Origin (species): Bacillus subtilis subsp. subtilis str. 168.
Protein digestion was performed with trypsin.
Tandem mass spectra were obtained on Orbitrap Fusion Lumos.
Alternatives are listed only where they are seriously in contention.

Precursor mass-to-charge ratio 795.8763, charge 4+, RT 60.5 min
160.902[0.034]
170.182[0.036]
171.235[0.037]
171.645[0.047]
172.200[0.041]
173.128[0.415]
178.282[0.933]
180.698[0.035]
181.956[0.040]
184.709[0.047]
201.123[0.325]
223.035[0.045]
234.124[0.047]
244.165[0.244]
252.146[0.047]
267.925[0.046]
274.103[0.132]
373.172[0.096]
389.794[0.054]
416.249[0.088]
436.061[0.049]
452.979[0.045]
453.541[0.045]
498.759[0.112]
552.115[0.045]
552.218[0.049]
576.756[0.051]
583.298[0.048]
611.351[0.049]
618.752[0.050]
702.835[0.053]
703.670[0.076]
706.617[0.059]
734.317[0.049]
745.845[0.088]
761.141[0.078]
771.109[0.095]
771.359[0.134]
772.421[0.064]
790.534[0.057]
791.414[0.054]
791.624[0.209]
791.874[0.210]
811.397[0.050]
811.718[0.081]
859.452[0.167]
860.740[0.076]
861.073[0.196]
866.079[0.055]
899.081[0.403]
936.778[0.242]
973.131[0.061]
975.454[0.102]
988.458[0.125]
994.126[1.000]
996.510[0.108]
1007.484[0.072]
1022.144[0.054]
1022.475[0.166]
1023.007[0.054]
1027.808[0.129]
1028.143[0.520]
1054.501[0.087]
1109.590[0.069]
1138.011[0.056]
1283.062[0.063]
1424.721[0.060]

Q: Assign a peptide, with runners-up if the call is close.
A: VTGDIDFSTHPM(ox)LEDYSFLHSIAGDATPK (very strong, 99%)

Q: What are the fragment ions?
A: 994.126 y27+++; 173.128 a2; 899.081 y24+++; 201.123 b2; 244.165 y2; 936.778 y25+++; 791.874 precursor-NH3++++ isotope; 791.624 precursor-NH3++++; 861.073 y23+++ isotope; 859.452 y9; 771.359 y28++++ isotope; 274.103 internal TGD; 1027.808 y28+++; 498.759 y10++; 996.510 y10; 373.172 b4; 771.109 y28++++; 416.249 y4; 745.845 y27++++; 1054.501 y19++; 811.718 y22+++; 860.740 y23+++; 1109.590 y11; 772.421 y8; 811.397 y15++